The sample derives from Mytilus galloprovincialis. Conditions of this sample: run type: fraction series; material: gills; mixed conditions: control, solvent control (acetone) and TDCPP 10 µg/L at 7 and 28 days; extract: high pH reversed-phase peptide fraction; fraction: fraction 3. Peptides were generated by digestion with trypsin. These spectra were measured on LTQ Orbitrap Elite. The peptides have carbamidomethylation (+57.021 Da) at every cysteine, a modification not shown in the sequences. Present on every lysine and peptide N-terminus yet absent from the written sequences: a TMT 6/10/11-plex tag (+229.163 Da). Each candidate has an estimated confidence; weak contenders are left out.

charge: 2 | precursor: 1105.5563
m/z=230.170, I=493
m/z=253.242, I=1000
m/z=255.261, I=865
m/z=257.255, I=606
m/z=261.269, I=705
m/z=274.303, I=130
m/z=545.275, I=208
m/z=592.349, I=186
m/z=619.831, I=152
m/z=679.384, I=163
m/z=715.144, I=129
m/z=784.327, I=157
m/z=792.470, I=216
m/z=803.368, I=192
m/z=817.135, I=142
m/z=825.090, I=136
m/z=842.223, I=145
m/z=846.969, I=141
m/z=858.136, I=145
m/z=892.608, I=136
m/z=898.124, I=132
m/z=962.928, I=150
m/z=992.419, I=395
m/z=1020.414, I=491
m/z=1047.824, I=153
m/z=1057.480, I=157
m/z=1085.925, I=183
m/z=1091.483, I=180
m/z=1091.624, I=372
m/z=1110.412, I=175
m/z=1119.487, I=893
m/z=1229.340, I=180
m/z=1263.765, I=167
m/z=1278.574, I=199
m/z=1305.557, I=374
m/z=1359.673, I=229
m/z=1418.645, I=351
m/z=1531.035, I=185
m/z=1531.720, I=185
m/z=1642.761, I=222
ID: AEDEEGCVWLLSESK (secure, 99%)
Modified residues: only the fixed ones
Formula: C90[13C]8H154N20[15N]2O33S
Bonds covered: 8 of 14
Protein's organism: Mytilus galloprovincialis
Observed mass: 2209.098 Da
Labelled peaks: cleaved tag at 230.17 | b(3) at 545.28 | y(3) at 592.35 | y(4) at 679.38 | y(5) at 792.47 | b(5) at 803.37 | a(7) at 992.42 | b(7) at 1020.41 | a(8) at 1091.48 | y(7) at 1091.62 | b(8) at 1119.49 | b(9) at 1305.56 | b(10) at 1418.65 | b(11) at 1531.72